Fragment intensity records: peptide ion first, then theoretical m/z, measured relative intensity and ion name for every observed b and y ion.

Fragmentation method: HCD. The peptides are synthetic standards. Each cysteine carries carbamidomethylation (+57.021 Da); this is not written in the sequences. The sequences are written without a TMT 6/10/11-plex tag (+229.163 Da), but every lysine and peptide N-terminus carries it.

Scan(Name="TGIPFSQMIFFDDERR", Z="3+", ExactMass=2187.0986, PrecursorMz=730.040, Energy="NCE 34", moz=[175.119, 230.635, 288.148, 331.218, 345.662, 388.239, 419.196, 492.730, 501.323, 549.272, 575.290, 614.793, 678.822, 690.317, 722.338, 745.445, 832.477, 837.385, 844.398, 929.450, 960.535, 984.453, 1007.501, 1091.576, 1097.537, 1204.660, 1728.850], RelativeIntensity=[450, 719, 779, 200, 50, 110, 90, 190, 999, 130, 110, 70, 40, 50, 70, 250, 110, 60, 270, 90, 200, 90, 120, 140, 40, 50, 20], ion=["y(1)", "y(3)++", "y(4)++", "b(1)", "y(5)++", "b(2)", "y(6)++", "y(7)++", "b(3)", "y(8)++", "y(4)", "y(9)++", "y(10)++", "y(5)", "y(11)++", "b(5)", "b(6)", "y(6)", "y(13)++", "y(15)++", "b(7)", "y(7)", "b(15)++", "b(8)", "y(8)", "b(9)", "b(13)"])

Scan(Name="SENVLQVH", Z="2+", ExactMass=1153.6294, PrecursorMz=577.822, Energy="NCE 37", moz=[156.077, 255.145, 317.202, 383.204, 446.245, 496.288, 560.288, 659.356, 772.440, 900.499, 999.567], RelativeIntensity=[999, 210, 30, 20, 70, 10, 330, 519, 320, 280, 50], ion=["y(1)", "y(2)", "b(1)", "y(3)", "b(2)", "y(4)", "b(3)", "b(4)", "b(5)", "b(6)", "b(7)"])

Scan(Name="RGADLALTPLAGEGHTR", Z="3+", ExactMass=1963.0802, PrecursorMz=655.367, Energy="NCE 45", moz=[175.119, 193.639, 222.150, 257.669, 276.167, 315.182, 371.724, 386.271, 407.243, 413.226, 463.785, 470.247, 514.330, 599.290, 629.357, 656.311, 727.348, 742.441, 813.478, 840.432, 926.562, 937.485, 1027.610, 1038.533, 1151.617], RelativeIntensity=[290, 20, 10, 10, 50, 999, 220, 60, 310, 30, 70, 170, 40, 30, 430, 160, 310, 190, 300, 170, 50, 270, 10, 40, 20], ion=["y(1)", "b(1)++", "b(2)++", "b(3)++", "y(2)", "b(4)++", "b(5)++", "b(1)", "b(6)++", "y(3)", "b(7)++", "y(4)", "b(3)", "y(5)", "b(4)", "y(6)", "y(7)", "b(5)", "b(6)", "y(8)", "b(7)", "y(9)", "b(8)", "y(10)", "y(11)"])